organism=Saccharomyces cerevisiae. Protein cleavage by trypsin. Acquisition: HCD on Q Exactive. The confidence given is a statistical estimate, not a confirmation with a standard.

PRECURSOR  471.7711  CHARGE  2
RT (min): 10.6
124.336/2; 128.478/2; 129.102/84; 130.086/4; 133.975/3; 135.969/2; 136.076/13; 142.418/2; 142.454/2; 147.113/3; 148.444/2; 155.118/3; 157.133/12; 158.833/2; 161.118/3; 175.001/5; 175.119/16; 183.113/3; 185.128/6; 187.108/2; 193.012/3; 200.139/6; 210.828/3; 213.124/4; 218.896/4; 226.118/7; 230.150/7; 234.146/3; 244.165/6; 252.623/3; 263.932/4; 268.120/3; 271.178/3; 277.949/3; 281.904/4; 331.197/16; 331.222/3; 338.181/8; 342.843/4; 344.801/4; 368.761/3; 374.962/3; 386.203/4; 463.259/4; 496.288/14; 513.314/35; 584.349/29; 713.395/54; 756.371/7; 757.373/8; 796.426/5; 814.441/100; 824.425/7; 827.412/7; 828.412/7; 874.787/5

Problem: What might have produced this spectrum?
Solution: KTEAPQLR
Probability correct: 0.99

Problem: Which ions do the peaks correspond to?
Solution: 175.119 (y1), 213.124 (b2-17), 226.118 (internal-PQ), 230.150 (b2), 271.178 (y2-17), 331.197 (a3), 463.259 (p-17^2+), 496.288 (y4-17), 513.314 (y4), 584.349 (y5), 713.395 (y6), 796.426 (y7-18), 814.441 (y7)

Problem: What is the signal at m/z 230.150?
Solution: That peak, m/z 230.150, is b2: the first 2 residues (KT), charge 1+.

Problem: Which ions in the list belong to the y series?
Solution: y1, y4, y5, y6 and y7.

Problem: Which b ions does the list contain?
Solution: b2.